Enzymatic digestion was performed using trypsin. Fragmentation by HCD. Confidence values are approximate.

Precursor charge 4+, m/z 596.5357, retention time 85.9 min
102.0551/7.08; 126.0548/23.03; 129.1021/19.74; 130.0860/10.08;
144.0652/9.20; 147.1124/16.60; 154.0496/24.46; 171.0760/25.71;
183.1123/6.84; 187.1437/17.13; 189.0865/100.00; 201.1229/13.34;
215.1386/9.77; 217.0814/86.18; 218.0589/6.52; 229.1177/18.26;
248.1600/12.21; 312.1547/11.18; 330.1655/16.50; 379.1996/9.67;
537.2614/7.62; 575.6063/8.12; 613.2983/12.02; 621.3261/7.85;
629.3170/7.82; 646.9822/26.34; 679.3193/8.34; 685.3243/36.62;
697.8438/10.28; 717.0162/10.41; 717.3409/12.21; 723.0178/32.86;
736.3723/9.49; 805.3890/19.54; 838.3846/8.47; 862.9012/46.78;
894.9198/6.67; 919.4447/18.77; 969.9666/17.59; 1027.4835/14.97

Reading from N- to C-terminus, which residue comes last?
K, that is, lysine.

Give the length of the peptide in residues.
It has 20 residues.

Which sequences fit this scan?
SELDTIDSQHRVHEDIEMTK - 0.99

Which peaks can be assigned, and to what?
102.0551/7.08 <immonium E>; 126.0548/23.03 <?>; 129.1021/19.74 <y1-H2O>; 130.0860/10.08 <y1-NH3>;
144.0652/9.20 <?>; 147.1124/16.60 <y1>; 154.0496/24.46 <?>; 171.0760/25.71 <?>;
183.1123/6.84 <?>; 187.1437/17.13 <internal-TI-CO>; 189.0865/100.00 <a2>; 201.1229/13.34 <internal-LD-CO>;
215.1386/9.77 <internal-TI>; 217.0814/86.18 <b2>; 218.0589/6.52 <?>; 229.1177/18.26 <internal-LD>;
248.1600/12.21 <y2>; 312.1547/11.18 <b3-H2O>; 330.1655/16.50 <b3>; 379.1996/9.67 <y3>;
537.2614/7.62 <y13^3+>; 575.6063/8.12 <y14^3+>; 613.2983/12.02 <y15^3+>; 621.3261/7.85 <y5>;
629.3170/7.82 <y10^2+>; 646.9822/26.34 <y16^3+>; 679.3193/8.34 <?>; 685.3243/36.62 <y17^3+>;
697.8438/10.28 <y11^2+>; 717.0162/10.41 <?>; 717.3409/12.21 <?>; 723.0178/32.86 <y18^3+>;
736.3723/9.49 <?>; 805.3890/19.54 <y13^2+>; 838.3846/8.47 <?>; 862.9012/46.78 <y14^2+>;
894.9198/6.67 <?>; 919.4447/18.77 <y15^2+>; 969.9666/17.59 <y16^2+>; 1027.4835/14.97 <y17^2+>

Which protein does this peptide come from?
Excitatory amino acid transporter 2 (SLC1A2, P43004), residues 499 to 518.

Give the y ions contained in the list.
y1, y2, y3, y5, y10, y11, y13, y14, y15, y16, y17 and y18.

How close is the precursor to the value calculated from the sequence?
Using the theoretical m/z of 596.5353, one obtains an error of +0.6 ppm.